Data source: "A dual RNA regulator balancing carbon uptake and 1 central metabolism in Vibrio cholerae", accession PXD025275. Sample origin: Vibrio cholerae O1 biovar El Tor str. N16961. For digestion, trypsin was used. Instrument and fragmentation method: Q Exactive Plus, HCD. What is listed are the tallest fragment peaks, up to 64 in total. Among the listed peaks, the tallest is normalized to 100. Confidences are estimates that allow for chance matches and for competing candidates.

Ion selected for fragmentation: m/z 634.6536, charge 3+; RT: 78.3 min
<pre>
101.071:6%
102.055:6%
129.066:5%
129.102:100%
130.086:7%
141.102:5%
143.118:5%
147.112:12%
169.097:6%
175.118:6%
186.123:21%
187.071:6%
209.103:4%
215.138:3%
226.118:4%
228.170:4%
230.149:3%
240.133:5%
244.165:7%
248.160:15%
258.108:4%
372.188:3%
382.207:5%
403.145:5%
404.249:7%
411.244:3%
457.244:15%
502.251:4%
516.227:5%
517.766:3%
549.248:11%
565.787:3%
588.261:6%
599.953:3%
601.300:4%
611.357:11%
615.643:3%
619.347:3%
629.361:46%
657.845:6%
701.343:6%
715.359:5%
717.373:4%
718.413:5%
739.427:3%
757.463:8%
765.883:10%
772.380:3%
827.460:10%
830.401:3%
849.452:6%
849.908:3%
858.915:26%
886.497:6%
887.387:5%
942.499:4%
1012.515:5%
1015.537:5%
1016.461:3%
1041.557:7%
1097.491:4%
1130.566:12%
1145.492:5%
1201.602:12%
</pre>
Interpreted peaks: y_1 +K (147.112), y_2 +T (248.160), y_4 +GV (404.249), y_6 +PQ (629.361), y_8 +EK (886.497), y_9 +E (1015.537), y_10 +D (1130.566), y_10 2+ (565.787), y_11 +A (1201.602), y_11 2+ (601.300), y_12 2+ +L (657.845), y_13 2+ +D (715.359), y_14 2+ +T (765.883), y_15 2+ +E (830.401), y_16 2+ +G (858.915), y_17 3+ +K (615.643), b_2 +GK (186.123), b_4 +GE (372.188), b_6 +TD (588.261), b_7 +L (701.343), b_8 +A (772.380), b_11 +DEE (1145.492), y_1-H2O (129.102), y_1-NH3 (130.086), y_2-H2O (230.149), y_16-H2O 2+ (849.908), b_2-NH3 (169.097), b_3-NH3 (226.118), internal GE (187.071), internal PQGV (382.207), internal GETD (403.145), immonium Q (101.071), immonium E (102.055)
Shortlist:
1) GKGETDLADEEKPQGVTK (secure)
Calculated monoisotopic mass: 1900.9378 Da
Error: +0.6 ppm
Matched intensity: 68%
Protein: Carbon starvation protein A, putative (VC_0687, Q9KU42)
Location: 475-492
Species: Vibrio cholerae
Measured neutral mass: 1900.939 Da
Order taken from the database: P13-Q14, G15-V16